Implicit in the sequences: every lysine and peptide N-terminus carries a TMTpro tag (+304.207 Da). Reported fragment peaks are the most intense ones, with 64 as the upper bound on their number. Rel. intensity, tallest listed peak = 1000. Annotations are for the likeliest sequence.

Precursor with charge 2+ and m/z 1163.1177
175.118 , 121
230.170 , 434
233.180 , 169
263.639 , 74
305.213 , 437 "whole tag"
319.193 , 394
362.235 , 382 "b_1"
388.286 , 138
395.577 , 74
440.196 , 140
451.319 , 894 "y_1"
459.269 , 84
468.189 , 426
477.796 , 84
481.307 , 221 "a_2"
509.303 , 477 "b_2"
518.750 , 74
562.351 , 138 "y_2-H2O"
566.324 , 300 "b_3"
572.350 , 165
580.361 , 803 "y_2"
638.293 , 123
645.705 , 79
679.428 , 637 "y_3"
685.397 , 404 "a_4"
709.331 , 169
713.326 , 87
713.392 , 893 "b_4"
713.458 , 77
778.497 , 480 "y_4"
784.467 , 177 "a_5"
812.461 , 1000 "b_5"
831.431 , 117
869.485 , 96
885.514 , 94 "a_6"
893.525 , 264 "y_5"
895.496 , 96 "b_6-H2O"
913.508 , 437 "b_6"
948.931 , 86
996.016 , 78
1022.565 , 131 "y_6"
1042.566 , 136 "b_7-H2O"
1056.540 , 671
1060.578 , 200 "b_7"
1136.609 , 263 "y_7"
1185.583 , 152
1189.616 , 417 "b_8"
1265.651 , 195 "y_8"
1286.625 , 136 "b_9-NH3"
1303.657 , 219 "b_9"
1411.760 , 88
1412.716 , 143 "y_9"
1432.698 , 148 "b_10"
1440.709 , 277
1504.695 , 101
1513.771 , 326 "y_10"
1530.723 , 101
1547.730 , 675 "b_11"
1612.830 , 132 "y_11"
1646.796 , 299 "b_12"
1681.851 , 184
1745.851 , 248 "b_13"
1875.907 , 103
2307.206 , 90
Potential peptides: {"GFGFVTFENEDVVEK": "very high"}
PTMs: only the fixed ones | Formula: C95[13C]14H163N19[15N]4O32 | Calculated monoisotopic mass: 2324.2186 Da | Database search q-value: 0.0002 | Source protein: RNA-binding protein Musashi homolog 2 (Msi2, Q920Q6) | Precursor neutral mass: 2324.221 Da | Order not shown by the fragments: none

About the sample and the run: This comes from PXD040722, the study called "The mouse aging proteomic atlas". The sample derives from Mus musculus. Experimental condition: strain: C57BL/6J; genotype: wild type; mixed in run: ages 6, 15, 24 and 30 months. Digestion protease: trypsin. Analysis was carried out on Orbitrap Fusion Lumos.